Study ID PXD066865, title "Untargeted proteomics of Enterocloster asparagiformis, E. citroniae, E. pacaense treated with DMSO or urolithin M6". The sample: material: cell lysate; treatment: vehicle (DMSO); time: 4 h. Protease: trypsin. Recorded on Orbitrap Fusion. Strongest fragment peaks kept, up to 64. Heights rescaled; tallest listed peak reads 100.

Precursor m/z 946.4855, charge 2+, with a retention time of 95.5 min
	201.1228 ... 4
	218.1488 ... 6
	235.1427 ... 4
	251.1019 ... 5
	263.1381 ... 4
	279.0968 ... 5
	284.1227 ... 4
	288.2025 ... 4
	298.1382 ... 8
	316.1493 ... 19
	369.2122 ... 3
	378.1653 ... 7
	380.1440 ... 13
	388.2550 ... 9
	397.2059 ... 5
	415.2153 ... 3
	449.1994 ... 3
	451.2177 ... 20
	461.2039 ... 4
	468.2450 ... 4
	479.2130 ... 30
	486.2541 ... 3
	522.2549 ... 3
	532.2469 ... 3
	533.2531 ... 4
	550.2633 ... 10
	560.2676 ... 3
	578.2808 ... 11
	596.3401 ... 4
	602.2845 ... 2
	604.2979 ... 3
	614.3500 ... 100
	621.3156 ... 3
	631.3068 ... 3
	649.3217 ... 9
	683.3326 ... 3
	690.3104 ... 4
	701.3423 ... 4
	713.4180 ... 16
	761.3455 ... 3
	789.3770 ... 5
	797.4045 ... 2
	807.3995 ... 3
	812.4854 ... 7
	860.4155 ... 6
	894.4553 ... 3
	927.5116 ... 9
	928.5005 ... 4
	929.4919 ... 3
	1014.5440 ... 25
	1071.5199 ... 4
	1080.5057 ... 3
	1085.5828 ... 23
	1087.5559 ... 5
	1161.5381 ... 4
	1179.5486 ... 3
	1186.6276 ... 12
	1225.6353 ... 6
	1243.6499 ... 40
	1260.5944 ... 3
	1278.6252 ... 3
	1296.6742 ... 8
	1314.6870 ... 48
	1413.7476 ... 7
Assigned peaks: 218.1488 y2 +AK, 388.2550 y4 +GI, 614.3500 y6 +PE, 713.4180 y7 +V, 812.4854 y8 +V, 927.5116 y9 +D, 1014.5440 y10 +S, 1085.5828 y11 +A, 1186.6276 y12 +T, 1243.6499 y13 +G, 1314.6870 y14 +A, 1413.7476 y15 +V, 201.1228 b2 +VT, 316.1493 b3 +D, 479.2130 b4 +Y, 578.2808 b5 +V, 649.3217 b6 +A, 1179.5486 b12, 1278.6252 b13 +V, 596.3401 y6-H2O, 1225.6353 y13-H2O, 1296.6742 y14-H2O, 298.1382 b3-H2O, 461.2039 b4-H2O, 560.2676 b5-H2O, 631.3068 b6-H2O, 789.3770 b8-H2O, 860.4155 b9-H2O, 1161.5381 b12-H2O, 451.2177 a4, 235.1427 int(YV-CO), 251.1019 int(DY-CO), 263.1381 int(YV), 279.0968 int(DY), 284.1227 int(PEG), 378.1653 int(DYV), 380.1440 int(TDY), 397.2059 int(PEGI), 449.1994 int(DYVA), 468.2450 int(PEGIA)
Call: VTDYVAGTASDVVPEGIAK
P(correct): 99%
Other candidates: nothing close
Chemical formula: C83H134N20O30
Calculated monoisotopic mass: 1890.9575 Da
Share of listed intensity explained: 86%
Bonds covered: 14 of 18
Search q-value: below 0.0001
Taxon: [Clostridium] asparagiforme
Stretches of unproven order: V1-T2, P14-E15, G16-I17, A18-K19